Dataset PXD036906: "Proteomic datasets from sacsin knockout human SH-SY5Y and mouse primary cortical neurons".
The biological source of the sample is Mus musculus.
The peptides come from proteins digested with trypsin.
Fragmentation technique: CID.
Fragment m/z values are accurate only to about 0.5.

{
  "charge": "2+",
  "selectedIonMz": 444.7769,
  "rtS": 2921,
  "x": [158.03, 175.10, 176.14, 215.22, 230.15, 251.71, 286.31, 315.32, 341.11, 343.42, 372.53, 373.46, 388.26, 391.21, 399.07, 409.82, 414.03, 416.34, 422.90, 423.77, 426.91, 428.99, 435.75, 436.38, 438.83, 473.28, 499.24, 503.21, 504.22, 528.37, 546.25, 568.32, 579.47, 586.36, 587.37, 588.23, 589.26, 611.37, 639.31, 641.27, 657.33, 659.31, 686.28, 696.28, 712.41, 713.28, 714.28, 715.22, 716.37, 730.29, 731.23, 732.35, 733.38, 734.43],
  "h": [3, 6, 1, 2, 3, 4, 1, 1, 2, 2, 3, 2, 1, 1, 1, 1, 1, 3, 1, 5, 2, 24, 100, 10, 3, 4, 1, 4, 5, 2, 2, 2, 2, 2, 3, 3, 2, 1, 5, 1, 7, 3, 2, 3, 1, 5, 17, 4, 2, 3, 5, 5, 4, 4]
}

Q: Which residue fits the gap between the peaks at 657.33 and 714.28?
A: For a gap of 56.95, the match is glycine (G), with residue mass 57.02.

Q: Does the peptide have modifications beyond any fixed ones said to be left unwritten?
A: Yes, specifically a TMT 6/10/11-plex tag on the N-terminus.

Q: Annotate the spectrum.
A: y(1)-NH3 at 158.03, y(1) at 175.10, y(4) at 416.34, parent-H2O(2+) at 435.75, b(3) at 473.28, y(6) at 588.23, b(5)-H2O at 639.31, b(5) at 657.33, b(6)-H2O at 696.28, b(6) at 714.28, b(6) 13C at 715.22

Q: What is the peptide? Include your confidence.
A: [TMT6plex]-AATLAGR (0.95)

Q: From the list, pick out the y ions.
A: y1, y4 and y6.